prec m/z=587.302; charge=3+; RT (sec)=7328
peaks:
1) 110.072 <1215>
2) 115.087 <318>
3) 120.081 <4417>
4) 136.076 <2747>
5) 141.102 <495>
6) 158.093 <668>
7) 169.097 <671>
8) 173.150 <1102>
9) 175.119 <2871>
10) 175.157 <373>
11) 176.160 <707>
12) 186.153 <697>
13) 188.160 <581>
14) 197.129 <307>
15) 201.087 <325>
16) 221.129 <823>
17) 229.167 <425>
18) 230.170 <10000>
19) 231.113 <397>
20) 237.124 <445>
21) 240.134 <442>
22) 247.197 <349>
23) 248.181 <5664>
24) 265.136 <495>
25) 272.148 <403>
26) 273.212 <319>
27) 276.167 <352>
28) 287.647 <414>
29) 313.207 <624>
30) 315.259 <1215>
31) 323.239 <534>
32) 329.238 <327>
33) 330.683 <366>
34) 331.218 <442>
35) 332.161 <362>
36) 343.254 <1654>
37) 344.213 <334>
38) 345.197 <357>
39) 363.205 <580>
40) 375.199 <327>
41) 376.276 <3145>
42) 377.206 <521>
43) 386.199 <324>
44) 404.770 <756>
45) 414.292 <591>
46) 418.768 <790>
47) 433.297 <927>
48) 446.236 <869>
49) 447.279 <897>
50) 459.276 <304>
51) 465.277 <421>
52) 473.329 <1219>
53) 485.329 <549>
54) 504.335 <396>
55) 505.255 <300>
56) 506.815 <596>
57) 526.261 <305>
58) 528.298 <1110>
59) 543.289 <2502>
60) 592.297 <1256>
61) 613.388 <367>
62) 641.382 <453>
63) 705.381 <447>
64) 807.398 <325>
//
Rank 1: (tmt)-M(ox)TNITFTYPAAER (99%)
Formula: C75[13C]4H123N18[15N]O24S
Monoisotopic mass: 1758.8814 Da
Bonds covered: 8 of 12
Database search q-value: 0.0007
Neutral mass: 1758.884 Da
Fragment matches: tag ion at 230.170; Imm-F at 120.081; y(1) at 175.119; Imm-Y at 136.076; y(5) at 543.289; b(3) at 592.297; b(3)-CH4SO at 528.298; y(4) at 446.236; y(1)-NH3 at 158.093; b(1) at 377.206; b(4)-CH4SO at 641.382; b(4) at 705.381; int(PAA) at 240.134; y(5)²⁺ at 272.148; int(YPA) at 332.161; y(3) at 375.199; y(7) at 807.398; y(5)-NH3 at 526.261

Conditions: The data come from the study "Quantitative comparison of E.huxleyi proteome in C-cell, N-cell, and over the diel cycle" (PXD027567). This sample is of Emiliania huxleyi origin. The sample was digested using trypsin. Instrument: Q Exactive HF, HCD.